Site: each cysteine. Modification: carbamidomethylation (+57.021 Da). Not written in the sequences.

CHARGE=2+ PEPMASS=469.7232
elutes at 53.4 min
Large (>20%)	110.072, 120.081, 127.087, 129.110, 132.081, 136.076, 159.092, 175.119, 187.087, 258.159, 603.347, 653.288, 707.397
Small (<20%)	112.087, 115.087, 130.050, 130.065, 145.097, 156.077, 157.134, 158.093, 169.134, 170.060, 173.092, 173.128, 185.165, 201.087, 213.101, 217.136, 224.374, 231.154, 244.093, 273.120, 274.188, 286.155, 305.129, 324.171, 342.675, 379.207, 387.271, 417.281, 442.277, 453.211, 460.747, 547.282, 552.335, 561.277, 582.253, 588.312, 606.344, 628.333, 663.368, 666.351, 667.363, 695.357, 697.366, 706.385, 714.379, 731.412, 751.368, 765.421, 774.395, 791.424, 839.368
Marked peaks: 112.087 (R-NH3 immonium), 136.076 (Y immonium), 158.093 (y1-NH3), 159.092 (W immonium), 175.119 (y1), 258.159 (a2), 273.120 (y2-NH3), 286.155 (b2), 453.211 (y3), 582.253 (y4), 653.288 (y5), 839.368 (y6)
Best candidate: VWAEYDR (99%)
Molecular formula: C43H59N11O13
Precursor error: +2.6 ppm
Share of listed intensity explained: 33%
Cleavages seen: 5 of 6
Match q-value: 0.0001
Organism: Homo sapiens

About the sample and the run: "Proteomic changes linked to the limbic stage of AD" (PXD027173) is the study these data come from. In terms of species, the sample is from Homo sapiens. The sample: material: brain tissue, entorhinal cortex; clinical group: Alzheimer's disease (Braak stage III-IV); extract: NAS-d3 chemical acetylation, unenriched peptides (global proteome and acetylome). The proteins had been digested by trypsin. Note that the data were acquired on Q Exactive HF with HCD fragmentation.